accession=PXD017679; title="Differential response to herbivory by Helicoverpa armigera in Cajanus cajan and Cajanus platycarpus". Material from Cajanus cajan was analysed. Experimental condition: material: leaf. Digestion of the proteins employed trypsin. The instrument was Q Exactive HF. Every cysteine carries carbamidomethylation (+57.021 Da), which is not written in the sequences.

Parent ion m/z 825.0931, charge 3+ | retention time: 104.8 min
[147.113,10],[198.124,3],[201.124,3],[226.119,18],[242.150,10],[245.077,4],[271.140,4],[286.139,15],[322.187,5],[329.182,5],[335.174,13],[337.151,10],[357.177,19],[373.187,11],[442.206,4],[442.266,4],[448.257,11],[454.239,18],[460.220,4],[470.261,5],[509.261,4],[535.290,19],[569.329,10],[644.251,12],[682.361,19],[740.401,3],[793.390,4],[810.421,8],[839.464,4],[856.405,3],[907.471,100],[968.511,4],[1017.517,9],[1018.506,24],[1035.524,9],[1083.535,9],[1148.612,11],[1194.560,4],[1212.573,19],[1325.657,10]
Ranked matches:
  LGDAIVGGGVEDELLQPQFSIGMK, 99%
Modifications: none
Calculated monoisotopic mass: 2472.2570 Da
Precursor error: +0.2 ppm
Share of listed intensity explained: 93%
Stretches of unproven order: L1-D3, G22-M23
Assigned peaks: 907.47 [y8+], 1018.51 [y9-NH3+], 1212.57 [b13+], 682.36 [y6+], 357.18 [b4+], 535.29 [y5+], 226.12 [int QP], 454.24 [y8++], 286.14 [b3+], 335.17 [y3+], 1148.61 [y10+], 448.26 [y4+], 373.19 [int PQF], 1325.66 [b14+], 569.33 [b6+], 147.11 [y1+], 242.15 [int LQ], 1083.54 [b12+], 1035.52 [y9+], 1017.52 [y9-H2O+], 810.42 [y7+], 470.26 [b5+], 329.18 [a4+], 968.51 [b11+], 509.26 [y9-H2O++], 793.39 [y7-NH3+], 271.14 [int VGGG], 460.22 [int PQFS], 839.46 [b10+], 245.08 [int ED], 442.27 [a5+], 1194.56 [b13-H2O+], 198.12 [int QP-CO], 740.40 [b9+], 201.12 [int SI]